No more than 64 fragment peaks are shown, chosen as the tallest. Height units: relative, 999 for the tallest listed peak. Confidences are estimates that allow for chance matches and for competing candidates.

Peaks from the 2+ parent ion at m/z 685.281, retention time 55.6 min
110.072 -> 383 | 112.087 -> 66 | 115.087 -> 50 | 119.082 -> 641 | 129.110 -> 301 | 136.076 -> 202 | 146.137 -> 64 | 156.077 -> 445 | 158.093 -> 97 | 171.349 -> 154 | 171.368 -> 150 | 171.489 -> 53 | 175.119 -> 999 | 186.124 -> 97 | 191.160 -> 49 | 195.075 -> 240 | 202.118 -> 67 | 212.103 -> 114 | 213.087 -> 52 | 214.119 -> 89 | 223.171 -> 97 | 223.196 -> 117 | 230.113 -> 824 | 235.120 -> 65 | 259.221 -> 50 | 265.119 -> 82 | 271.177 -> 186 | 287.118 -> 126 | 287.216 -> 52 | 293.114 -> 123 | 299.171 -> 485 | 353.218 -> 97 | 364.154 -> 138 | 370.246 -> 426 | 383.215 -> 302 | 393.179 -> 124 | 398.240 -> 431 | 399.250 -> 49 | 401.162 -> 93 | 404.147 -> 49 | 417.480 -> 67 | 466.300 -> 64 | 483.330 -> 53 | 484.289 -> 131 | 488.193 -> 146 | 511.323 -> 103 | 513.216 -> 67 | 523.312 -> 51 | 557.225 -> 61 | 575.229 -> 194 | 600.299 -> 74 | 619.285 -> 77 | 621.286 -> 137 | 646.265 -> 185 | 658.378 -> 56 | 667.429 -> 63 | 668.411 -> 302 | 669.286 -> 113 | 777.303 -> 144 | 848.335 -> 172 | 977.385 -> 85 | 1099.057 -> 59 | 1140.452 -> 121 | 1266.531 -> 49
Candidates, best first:
- TQYEAMASSNMH: 99%
Bonds covered: 10 of 11
From protein: Glial fibrillary acidic protein (GFAP, P14136)
Cleavage: one end was not made by the enzyme
Stretches of unproven order: T1-Q2
Identified fragments: imm(H) = 110.072, imm(Y) = 136.076, y1 = 156.077, a2 = 202.118, b2-H2O = 212.103, b2-NH3 = 213.087, b2 = 230.113, y2 = 287.118, internal YEA = 364.154, b3 = 393.179, y3 = 401.162, y4 = 488.193, y5 = 575.229, y6 = 646.265, y7 = 777.303, y8 = 848.335, y9 = 977.385, y10 = 1140.452

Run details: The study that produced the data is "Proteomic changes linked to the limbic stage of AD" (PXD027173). Sample organism: Homo sapiens. The sample: material: brain tissue, entorhinal cortex; clinical group: Alzheimer's disease (Braak stage III-IV); extract: NAS-d3 chemical acetylation, unenriched peptides (global proteome and acetylome). Digestion was done with trypsin. The instrument was Q Exactive HF, and the fragmentation method was HCD.